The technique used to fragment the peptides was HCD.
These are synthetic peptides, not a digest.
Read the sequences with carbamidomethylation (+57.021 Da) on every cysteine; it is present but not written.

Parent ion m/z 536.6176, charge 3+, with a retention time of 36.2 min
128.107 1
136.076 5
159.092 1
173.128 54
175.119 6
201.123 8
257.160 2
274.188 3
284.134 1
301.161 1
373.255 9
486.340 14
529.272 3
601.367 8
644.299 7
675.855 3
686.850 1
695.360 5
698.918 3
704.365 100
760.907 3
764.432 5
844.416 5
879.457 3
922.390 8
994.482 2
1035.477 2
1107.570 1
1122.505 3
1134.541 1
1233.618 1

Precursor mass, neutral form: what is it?
Computed: 1606.831 Da. Method: (m/z − 1.00728) × 3.

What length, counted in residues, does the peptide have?
Peptide length = 14 residues.

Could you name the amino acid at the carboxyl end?
Arginine, R.

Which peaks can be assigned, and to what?
imm(Y) 136.076
a(2) 173.128
y(1) 175.119
b(2) 201.123
y(2)-NH3 257.160
y(2) 274.188
internal GSR 301.161
y(3) 373.255
y(4) 486.340
y(5) 601.367
y(11)++ 675.855
y(12)-H2O++ 695.360
y(12)++ 704.365
y(13)++ 760.907
y(6) 764.432
b(8) 844.416
y(7) 879.457
y(8) 994.482
y(9) 1107.570
b(10) 1122.505

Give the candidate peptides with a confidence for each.
SLGSRIDDYDIVVR [0.99]

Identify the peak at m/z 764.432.
The ion at m/z 764.432 is y(6), corresponding to the last 6 residues (YDIVVR), charge 1+.

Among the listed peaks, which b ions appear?
b2, b8 and b10.